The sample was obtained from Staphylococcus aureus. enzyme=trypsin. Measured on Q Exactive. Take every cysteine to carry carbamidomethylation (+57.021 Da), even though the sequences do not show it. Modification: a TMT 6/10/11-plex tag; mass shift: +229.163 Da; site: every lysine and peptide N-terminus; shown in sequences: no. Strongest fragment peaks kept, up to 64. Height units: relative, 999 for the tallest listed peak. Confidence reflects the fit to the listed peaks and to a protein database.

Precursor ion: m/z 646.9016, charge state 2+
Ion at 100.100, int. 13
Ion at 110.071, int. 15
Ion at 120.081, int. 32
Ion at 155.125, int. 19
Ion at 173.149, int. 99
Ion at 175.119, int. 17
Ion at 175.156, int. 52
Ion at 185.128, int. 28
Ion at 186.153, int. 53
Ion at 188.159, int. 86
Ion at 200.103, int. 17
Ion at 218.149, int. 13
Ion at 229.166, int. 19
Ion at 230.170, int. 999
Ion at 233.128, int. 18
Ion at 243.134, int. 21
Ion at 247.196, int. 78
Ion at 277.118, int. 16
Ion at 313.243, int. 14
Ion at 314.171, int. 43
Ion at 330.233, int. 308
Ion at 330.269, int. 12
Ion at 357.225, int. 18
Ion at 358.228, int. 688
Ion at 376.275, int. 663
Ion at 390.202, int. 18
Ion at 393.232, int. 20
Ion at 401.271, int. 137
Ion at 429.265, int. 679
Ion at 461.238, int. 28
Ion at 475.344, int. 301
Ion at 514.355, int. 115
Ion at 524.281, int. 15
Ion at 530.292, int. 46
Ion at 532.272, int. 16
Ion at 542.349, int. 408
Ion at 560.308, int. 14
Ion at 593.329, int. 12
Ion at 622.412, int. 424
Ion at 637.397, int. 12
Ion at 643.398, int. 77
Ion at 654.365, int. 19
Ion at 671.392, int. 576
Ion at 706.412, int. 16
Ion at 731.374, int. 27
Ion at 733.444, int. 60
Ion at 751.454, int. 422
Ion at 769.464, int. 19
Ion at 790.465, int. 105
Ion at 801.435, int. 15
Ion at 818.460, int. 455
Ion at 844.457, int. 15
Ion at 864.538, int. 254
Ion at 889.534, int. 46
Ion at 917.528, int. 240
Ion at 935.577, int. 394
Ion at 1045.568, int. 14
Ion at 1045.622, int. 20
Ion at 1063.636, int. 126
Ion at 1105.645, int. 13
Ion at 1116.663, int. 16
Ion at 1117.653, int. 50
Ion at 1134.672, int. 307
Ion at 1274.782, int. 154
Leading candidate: QAIEFVK 0.99
PTMs: only the fixed ones | Monoisotopic mass: 1291.7906 Da | Mass error: -1.5 ppm | Bonds covered: 6 of 6 | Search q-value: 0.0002 | Observed mass: 1291.789 Da | Order taken from the database: none
Explained peaks:
Ion at 100.100, int. 13 = unknown
Ion at 110.071, int. 15 = unknown
Ion at 120.081, int. 32 = imm F
Ion at 155.125, int. 19 = unknown
Ion at 173.149, int. 99 = unknown
Ion at 175.119, int. 17 = unknown
Ion at 175.156, int. 52 = unknown
Ion at 185.128, int. 28 = int. AI
Ion at 186.153, int. 53 = unknown
Ion at 188.159, int. 86 = unknown
Ion at 200.103, int. 17 = unknown
Ion at 218.149, int. 13 = unknown
Ion at 229.166, int. 19 = unknown
Ion at 230.170, int. 999 = whole tag
Ion at 233.128, int. 18 = unknown
Ion at 243.134, int. 21 = int. IE
Ion at 247.196, int. 78 = unknown
Ion at 277.118, int. 16 = int. EF
Ion at 313.243, int. 14 = unknown
Ion at 314.171, int. 43 = int. AIE
Ion at 330.233, int. 308 = a1
Ion at 330.269, int. 12 = unknown
Ion at 357.225, int. 18 = unknown
Ion at 358.228, int. 688 = b1
Ion at 376.275, int. 663 = y1
Ion at 390.202, int. 18 = int. IEF
Ion at 393.232, int. 20 = unknown
Ion at 401.271, int. 137 = a2
Ion at 429.265, int. 679 = b2
Ion at 461.238, int. 28 = int. AIEF
Ion at 475.344, int. 301 = y2
Ion at 514.355, int. 115 = a3
Ion at 524.281, int. 15 = unknown
Ion at 530.292, int. 46 = unknown
Ion at 532.272, int. 16 = unknown
Ion at 542.349, int. 408 = b3
Ion at 560.308, int. 14 = unknown
Ion at 593.329, int. 12 = unknown
Ion at 622.412, int. 424 = y3
Ion at 637.397, int. 12 = unknown
Ion at 643.398, int. 77 = a4
Ion at 654.365, int. 19 = b4-NH3
Ion at 671.392, int. 576 = b4
Ion at 706.412, int. 16 = unknown
Ion at 731.374, int. 27 = unknown
Ion at 733.444, int. 60 = y4-H2O
Ion at 751.454, int. 422 = y4
Ion at 769.464, int. 19 = unknown
Ion at 790.465, int. 105 = a5
Ion at 801.435, int. 15 = b5-NH3
Ion at 818.460, int. 455 = b5
Ion at 844.457, int. 15 = unknown
Ion at 864.538, int. 254 = y5
Ion at 889.534, int. 46 = a6
Ion at 917.528, int. 240 = b6
Ion at 935.577, int. 394 = y6
Ion at 1045.568, int. 14 = unknown
Ion at 1045.622, int. 20 = unknown
Ion at 1063.636, int. 126 = unknown
Ion at 1105.645, int. 13 = unknown
Ion at 1116.663, int. 16 = unknown
Ion at 1117.653, int. 50 = unknown
Ion at 1134.672, int. 307 = unknown
Ion at 1274.782, int. 154 = unknown